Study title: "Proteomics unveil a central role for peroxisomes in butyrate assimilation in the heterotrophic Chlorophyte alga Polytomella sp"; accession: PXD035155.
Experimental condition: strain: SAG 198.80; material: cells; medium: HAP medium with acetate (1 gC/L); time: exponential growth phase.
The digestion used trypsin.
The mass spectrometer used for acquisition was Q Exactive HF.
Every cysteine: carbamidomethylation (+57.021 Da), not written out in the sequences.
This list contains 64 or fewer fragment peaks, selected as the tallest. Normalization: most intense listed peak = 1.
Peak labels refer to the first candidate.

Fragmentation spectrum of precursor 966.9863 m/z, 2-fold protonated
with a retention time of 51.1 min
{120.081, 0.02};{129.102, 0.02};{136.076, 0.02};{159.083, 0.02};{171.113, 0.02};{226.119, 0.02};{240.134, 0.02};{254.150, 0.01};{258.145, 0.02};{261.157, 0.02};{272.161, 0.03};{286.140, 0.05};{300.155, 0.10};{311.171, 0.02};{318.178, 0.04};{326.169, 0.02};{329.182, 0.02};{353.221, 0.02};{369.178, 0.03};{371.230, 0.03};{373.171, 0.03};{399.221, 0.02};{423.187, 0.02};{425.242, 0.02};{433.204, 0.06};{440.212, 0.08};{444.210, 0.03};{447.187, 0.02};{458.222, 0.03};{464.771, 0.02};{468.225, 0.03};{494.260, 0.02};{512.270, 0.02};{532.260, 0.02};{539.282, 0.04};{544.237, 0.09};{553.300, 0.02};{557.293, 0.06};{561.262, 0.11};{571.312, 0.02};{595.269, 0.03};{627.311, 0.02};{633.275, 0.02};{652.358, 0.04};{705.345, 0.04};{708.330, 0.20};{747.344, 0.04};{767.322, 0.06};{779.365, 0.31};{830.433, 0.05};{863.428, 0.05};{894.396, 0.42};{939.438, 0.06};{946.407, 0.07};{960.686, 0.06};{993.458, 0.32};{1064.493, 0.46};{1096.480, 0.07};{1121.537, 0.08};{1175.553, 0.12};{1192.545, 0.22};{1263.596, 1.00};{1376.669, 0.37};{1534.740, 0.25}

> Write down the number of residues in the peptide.
Length: 19 residues.

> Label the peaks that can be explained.
- 261.157: y2
- 318.178: y3
- 433.204: y4
- 561.262: y5
- 708.330: y6
- 779.365: y7
- 894.396: y8
- 993.458: y9
- 1064.493: y10
- 1192.545: y11
- 1263.596: y12
- 1376.669: y13
- 1534.740: y15
- 171.113: b2
- 300.155: b3
- 399.221: b4
- 557.293: b6
- 129.102: y1-H2O
- 544.237: y5-NH3
- 539.282: b6-H2O
- 652.358: b7-H2O
- 272.161: a3
- 371.230: a4
- 240.134: VSA-H2O internal
- 258.145: VSA internal
- 286.140: GEV internal
- 373.171: GEVS internal
- 120.081: immonium F

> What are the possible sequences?
LGEVSAIAQAVDAFQN[Deamidated]GNK - firm